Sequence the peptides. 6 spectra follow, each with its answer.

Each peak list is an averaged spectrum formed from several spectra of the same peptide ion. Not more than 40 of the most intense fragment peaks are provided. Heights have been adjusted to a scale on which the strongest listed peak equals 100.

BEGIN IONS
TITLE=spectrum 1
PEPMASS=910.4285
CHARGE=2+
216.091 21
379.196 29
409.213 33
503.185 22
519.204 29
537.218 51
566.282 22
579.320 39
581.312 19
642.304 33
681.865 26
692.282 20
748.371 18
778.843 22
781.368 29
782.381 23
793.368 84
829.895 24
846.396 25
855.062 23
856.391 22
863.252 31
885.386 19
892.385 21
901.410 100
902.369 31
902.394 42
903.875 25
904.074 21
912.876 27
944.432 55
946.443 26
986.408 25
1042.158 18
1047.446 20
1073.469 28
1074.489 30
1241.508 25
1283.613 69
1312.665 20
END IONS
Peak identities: y(3) at 409.213, y(5) at 579.320, y(7) at 781.368, y(8) at 944.432, y(9) at 1073.469, y(11) at 1283.613, y(11)++ at 642.304, y(14)++ at 793.368, b(5) at 537.218, b(11) at 1241.508, b(5)-H2O at 519.204, precursor-H2O++ at 901.410, int. TN at 216.091, y(7) M+1 at 782.381, y(9) M+1 at 1074.489
Assignment: YATNSPIEYSDVAAYR (90%)
Molecular formula: C81H118N20O28
Explained intensity: 52%
Residues whose order the peaks leave open: Y1-A2, T3-S5, P6-I7, S10-D11, V12-A13, A14-R16

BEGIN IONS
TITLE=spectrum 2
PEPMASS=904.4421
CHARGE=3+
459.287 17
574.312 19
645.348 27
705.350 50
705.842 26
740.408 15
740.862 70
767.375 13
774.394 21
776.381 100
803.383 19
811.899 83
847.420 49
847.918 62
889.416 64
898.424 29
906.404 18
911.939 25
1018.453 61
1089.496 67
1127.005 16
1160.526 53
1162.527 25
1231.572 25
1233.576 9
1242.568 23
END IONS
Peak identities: y(4) at 459.287, y(5) at 574.312, y(6) at 645.348, y(7) at 774.394, y(8) at 889.416, y(9) at 1018.453, y(10) at 1089.496, y(11) at 1160.526, y(12) at 1231.572, y(25)++ at 1242.568, b(14)++ at 705.350, b(15)++ at 740.862, b(16)++ at 776.381, b(17)++ at 811.899, b(18)++ at 847.420, b(19)++ at 911.939, b(23)++ at 1127.005, b(24)++ at 1162.527, y(25)-H2O++ at 1233.576, b(16)-H2O++ at 767.375, b(17)-NH3++ at 803.383, precursor-H2O+++ at 898.424, b(14)++ M+1 at 705.842, b(18)++ M+1 at 847.918
Assignment: VQTGPQKPSPSSSQAAAAEDEADALQK (90%)
Molecular formula: C112H183N33O45
Explained intensity: 97%
Residues whose order the peaks leave open: V1-Q2, T3-Q14, L25-K27

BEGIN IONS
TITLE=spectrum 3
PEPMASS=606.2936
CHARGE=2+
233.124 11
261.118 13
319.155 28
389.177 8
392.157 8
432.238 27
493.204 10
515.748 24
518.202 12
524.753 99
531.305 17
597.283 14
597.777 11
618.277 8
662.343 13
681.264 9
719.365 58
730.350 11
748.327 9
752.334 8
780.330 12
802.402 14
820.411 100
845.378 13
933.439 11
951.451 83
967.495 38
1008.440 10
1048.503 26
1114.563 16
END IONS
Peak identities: y(3) at 319.155, y(4) at 432.238, y(5) at 531.305, y(6) at 662.343, y(7) at 719.365, y(8) at 820.411, y(9) at 951.451, y(10) at 1048.503, y(10)++ at 524.753, b(2) at 261.118, b(3) at 392.157, b(4) at 493.204, b(6) at 681.264, b(7) at 780.330, b(9) at 1008.440, y(8)-H2O at 802.402, y(9)-H2O at 933.439, y(10)-H2O++ at 515.748, a(2) at 233.124, a(7) at 752.334, precursor-H2O++ at 597.283, precursor-NH3++ at 597.777, int. TGMV at 389.177, int. PMTGM at 518.202
Assignment: YPMTGMVLN(deam)GK (99%)
Molecular formula: C53H86N12O16S2
Explained intensity: 87%
Residues whose order the peaks leave open: G10-K11

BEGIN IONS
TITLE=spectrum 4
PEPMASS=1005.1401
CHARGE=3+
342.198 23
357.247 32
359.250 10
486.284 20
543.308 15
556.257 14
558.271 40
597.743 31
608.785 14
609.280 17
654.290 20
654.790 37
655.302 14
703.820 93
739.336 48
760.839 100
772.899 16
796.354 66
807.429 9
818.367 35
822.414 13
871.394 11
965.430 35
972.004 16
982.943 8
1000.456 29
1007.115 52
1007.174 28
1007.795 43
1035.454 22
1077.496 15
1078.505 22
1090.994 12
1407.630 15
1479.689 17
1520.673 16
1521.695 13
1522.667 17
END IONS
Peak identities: y(3) at 357.247, y(4) at 486.284, y(5) at 543.308, y(7) at 818.367, y(8) at 965.430, y(9) at 1078.505, b(3) at 342.198, b(5) at 558.271, b(8) at 871.394
Assignment: VIETDPSEYC(cam)IVALDTEIFC(cam)DGEPIK (90%)
Molecular formula: C132H205N29O47S2
Explained intensity: 22%
Residues whose order the peaks leave open: V1-E3, T4-D5, P6-E8, Y9-E17, C20-D21, P24-K26

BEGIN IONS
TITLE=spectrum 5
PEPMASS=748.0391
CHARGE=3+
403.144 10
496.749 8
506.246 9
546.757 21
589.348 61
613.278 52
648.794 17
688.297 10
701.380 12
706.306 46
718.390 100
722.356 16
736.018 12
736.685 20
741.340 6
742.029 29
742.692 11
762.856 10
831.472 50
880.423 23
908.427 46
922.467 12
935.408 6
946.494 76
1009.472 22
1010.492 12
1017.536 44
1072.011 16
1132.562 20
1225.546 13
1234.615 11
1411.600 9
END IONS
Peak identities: y(5) at 589.348, y(6) at 718.390, y(7) at 831.472, y(8) at 946.494, y(9) at 1017.536, y(10) at 1132.562, y(18)++ at 1072.011, b(6) at 722.356, b(7) at 908.427, b(8) at 1009.472, b(10) at 1225.546, b(10)++ at 613.278, b(11)++ at 648.794, b(12) at 1411.600, b(12)++ at 706.306, b(13)++ at 762.856, b(16)++ at 935.408, b(9)-H2O++ at 546.757, precursor-H2O+++ at 742.029, int. TDAD at 403.144, b(8) M+1 at 1010.492
Assignment: VGELHWWTTDADLESELIK (99%)
Molecular formula: C102H152N24O33
Explained intensity: 83%
Residues whose order the peaks leave open: G2-W6, S15-E16, L17-K19

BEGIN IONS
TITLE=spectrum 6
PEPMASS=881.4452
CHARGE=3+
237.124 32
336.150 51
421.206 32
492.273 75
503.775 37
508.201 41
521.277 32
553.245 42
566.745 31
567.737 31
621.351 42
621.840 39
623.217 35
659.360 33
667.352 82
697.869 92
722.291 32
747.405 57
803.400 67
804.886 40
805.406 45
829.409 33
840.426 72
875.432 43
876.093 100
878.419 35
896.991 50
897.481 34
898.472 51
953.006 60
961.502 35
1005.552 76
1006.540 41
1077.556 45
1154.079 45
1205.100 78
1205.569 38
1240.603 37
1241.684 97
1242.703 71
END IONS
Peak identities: y(6) at 667.352, y(9) at 1005.552, y(12)++ at 697.869, y(13)++ at 747.405, y(15)++ at 840.426, y(16)++ at 896.991, y(21)++ at 1154.079, y(22)+++ at 803.400, b(3) at 336.150, b(5) at 508.201, b(6) at 623.217, b(7) at 722.291, precursor-H2O+++ at 875.432, y(16)++ M+1 at 897.481, y(9) M+1 at 1006.540
Assignment: YATGDDVQLADVFLEPQIHAGINR (90%)
Molecular formula: C117H180N32O38
Explained intensity: 41%
Residues whose order the peaks leave open: Y1-A2, G4-D5, A10-D11, F13-E15, P16-I18, H19-R24

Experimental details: Derived from Zea mays. Fragmentation method: CID.